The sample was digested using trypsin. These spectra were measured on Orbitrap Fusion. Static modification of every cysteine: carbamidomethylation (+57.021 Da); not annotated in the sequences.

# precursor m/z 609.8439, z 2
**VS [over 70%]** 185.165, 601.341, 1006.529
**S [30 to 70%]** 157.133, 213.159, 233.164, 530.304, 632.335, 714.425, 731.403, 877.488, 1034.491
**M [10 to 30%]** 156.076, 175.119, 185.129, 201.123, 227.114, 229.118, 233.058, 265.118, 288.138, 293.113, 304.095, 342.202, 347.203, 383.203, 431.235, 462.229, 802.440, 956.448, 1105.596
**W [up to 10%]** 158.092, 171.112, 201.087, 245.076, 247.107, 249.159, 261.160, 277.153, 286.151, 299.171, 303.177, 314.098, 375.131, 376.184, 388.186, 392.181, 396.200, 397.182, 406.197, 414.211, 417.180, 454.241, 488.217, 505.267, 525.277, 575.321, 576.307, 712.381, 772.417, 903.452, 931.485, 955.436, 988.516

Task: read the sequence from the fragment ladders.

The precursor has m/z 609.8439 and charge 2+, which gives a neutral mass of 1217.673 Da.

From the C-terminus, the y series, with water plus one proton (19.018) as its origin:
y1 175.119: +156.101 = R
y2 303.177: +128.058 = Q
y3 431.235: +128.058 = Q
y4 530.304: +99.069 = V
y5 601.341: +71.037 = A
y6 714.425: +113.084 = L/I
y7 877.488: +163.063 = Y
y8 1006.529: +129.041 = E
y9 1105.596: +99.067 = V
MH+ minus the last y ion: 113.08 = L/I

The b-ion series, read from the N-terminus, with a start of 1.007 (one proton):
b2 213.159: +212.152 = a gap that could be L/I + V
b3 342.202: +129.043 = E
b4 505.267: +163.065 = Y

Matched peptide: IVEYLAVQQR. Calculated mass: 1217.677 Da. Caveat: nothing in these steps tells L from I.

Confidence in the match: 99%
Fragment assignments:
a2: 185.165
y8: 1006.529
y5: 601.341
b2: 213.159
y6: 714.425
y7: 877.488
int(LA-CO): 157.133
y4: 530.304
y1: 175.119
b3: 342.202
int(LA): 185.129
y3: 431.235
int(VE): 229.118
int(EY-CO): 265.118
int(EY): 293.113
int(VE-CO): 201.123
y9: 1105.596
int(EYL-H2O): 388.186
int(VEY): 392.181
y2: 303.177
y8-H2O: 988.516
y3-NH3: 414.211
int(EYL): 406.197
b4: 505.267
y2-NH3: 286.151
y1-NH3: 158.092
int(YL): 277.153
int(YL-CO): 249.159
int(AV): 171.112
int(AVQ): 299.171
Looks chimeric with: FIDESVAAGVAH, charge 2, m/z 608.30; its peaks: y1 156.076, y2 227.114, b2 261.160, b3 376.184, y4 383.203, y5 454.241, y6 525.277